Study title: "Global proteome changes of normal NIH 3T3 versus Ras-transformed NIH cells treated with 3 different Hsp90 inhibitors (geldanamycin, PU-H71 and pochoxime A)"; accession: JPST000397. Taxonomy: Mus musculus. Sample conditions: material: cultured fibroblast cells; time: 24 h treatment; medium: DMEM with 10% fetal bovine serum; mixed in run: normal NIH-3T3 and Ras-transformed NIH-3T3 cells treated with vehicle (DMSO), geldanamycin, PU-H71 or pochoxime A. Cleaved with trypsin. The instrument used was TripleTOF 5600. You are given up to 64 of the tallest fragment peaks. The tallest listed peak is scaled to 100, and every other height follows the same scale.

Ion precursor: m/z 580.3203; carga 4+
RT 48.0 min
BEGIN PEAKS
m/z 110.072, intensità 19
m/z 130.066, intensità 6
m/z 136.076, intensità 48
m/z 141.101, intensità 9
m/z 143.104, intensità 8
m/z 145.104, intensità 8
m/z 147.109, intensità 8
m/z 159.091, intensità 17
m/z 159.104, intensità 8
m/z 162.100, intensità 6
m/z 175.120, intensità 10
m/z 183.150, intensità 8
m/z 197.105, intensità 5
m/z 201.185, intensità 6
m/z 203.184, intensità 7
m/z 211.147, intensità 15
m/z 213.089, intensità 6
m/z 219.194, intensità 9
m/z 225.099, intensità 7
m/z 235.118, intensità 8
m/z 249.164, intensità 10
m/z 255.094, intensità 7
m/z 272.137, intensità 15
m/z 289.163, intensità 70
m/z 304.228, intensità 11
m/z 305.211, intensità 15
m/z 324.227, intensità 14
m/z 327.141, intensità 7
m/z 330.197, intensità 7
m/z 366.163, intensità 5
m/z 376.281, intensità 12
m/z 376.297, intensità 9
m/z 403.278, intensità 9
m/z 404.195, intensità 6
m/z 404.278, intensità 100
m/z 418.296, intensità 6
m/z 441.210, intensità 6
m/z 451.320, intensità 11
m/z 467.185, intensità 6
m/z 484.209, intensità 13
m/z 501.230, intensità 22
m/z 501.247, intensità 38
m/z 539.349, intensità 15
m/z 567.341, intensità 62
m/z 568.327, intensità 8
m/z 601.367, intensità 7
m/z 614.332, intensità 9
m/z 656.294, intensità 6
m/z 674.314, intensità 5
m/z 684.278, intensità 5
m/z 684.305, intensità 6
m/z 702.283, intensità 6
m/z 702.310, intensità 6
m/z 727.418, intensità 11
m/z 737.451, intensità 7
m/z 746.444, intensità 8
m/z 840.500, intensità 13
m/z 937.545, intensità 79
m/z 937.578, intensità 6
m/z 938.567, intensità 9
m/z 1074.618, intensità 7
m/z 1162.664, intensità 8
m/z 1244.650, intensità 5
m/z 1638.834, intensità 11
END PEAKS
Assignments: 175.120: y1 +R, 289.163: y2 +N, 404.195: y3 +D, 501.247: y4 +P, 614.332: y5 +I, 727.418: y6 +L, 840.500: y7 +L, 937.545: y8 +P, 1074.618: y9 +H, 1638.834: y14, 404.278: b1 +(itraq8)-V, 567.341: b2 +Y, 737.451: b4 +IG, 1244.650: b8, 272.137: y2-NH3, 484.209: y4-NH3, 376.281: a1, 539.349: a2, 183.150: internal PL-CO, 197.105: internal SH-CO, 211.147: internal PL, 213.089: internal PD, 225.099: internal SH, 235.118: internal HP, 324.227: internal PLL, 110.072: imm(H), 136.076: imm(Y), 159.091: imm(W)
Top candidate: (itraq8)-VYIGSFWSHPLLIPDNR, probability 99%
Mods: an iTRAQ 8-plex tag on the N-terminus
Calculated monoisotopic mass: 2317.2526 Da
Bond coverage: 13 of 16